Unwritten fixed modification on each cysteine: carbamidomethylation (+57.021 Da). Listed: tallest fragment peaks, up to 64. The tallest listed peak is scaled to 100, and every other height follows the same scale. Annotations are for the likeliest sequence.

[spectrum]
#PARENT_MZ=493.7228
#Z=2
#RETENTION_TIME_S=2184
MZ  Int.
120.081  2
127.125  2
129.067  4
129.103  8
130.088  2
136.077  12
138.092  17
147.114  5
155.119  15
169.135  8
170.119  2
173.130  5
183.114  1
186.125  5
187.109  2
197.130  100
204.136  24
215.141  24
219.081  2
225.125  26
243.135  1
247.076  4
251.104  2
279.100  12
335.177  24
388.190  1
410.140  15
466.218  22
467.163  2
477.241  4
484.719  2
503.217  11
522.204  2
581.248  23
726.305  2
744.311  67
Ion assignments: 147.11 (y1+) | 204.14 (y2+) | 335.18 (y3+) | 466.22 (y4+) | 581.25 (y5+) | 744.31 (y6+) | 243.14 (b2+) | 129.10 (y1-H2O+) | 130.09 (y1-NH3+) | 186.13 (y2-H2O+) | 187.11 (y2-NH3+) | 726.31 (y6-H2O+) | 225.13 (b2-H2O+) | 388.19 (b3-H2O+) | 503.22 (b4-H2O+) | 215.14 (a2+) | 484.72 (p-H2O++) | 219.08 (int DM-CO) | 247.08 (int DM) | 251.10 (int YD-CO) | 279.10 (int YD) | 410.14 (int YDM) | 136.08 (imm(Y))
Peptide: (+42.01)-SIYDMMGK
Confidence: 99%
Next best: none in contention
Formula: C42H67N9O14S2; Calculated monoisotopic mass: 985.4249 Da; Bonds covered: 6 of 7; Protein: A-type potassium channel modulatory protein KCNIP2 (KCNIP2, Q9NS61); Protein's organism: Homo sapiens

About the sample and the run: Source organism: Homo sapiens. Proteins were proteolysed with trypsin. Spectra were acquired by HCD fragmentation.